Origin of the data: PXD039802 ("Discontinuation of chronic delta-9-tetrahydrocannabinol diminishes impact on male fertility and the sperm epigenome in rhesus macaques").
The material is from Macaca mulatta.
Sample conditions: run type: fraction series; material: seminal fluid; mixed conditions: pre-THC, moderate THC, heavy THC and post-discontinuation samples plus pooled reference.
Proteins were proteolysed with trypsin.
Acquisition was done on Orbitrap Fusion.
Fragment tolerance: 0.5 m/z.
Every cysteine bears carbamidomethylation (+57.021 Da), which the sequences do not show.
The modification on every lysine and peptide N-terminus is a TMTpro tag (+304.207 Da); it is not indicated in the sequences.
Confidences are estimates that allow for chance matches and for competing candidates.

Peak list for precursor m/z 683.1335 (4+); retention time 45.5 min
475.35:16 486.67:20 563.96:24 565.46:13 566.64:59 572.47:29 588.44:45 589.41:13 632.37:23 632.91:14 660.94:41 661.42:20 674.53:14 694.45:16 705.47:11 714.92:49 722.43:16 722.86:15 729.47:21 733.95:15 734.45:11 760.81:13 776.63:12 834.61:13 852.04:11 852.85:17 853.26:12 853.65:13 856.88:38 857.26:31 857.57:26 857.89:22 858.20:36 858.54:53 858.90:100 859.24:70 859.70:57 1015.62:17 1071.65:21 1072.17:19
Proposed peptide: VAIPSQDQEHGHKENK
ID confidence: 0.99
PTMs: only the fixed ones; Molecular formula: C100[13C]21H196N28[15N]6O36; Calculated monoisotopic mass: 2728.5078 Da; Explained intensity: 32%; Backbone bonds with an ion: 8 of 15; Protein: Semenogelin-2 (SEMG2, Q95196); Residues: 514-529; Observed mass: 2728.505 Da; Residues the ladder does not order: V1-A2, P4-D7, Q8-E9, H12-K13, N15-K16
Assigned peaks:
m/z 565.46: y2
m/z 694.45: y3
m/z 660.94: y6++
m/z 729.47: y7++
m/z 858.20: y9++
m/z 1071.65: y13++
m/z 714.92: y13+++
m/z 475.35: b2
m/z 588.44: b3
m/z 1015.62: b7
m/z 705.47: b10++
m/z 733.95: b11++
m/z 572.47: b8++ or y9+++
m/z 589.41: b3 13C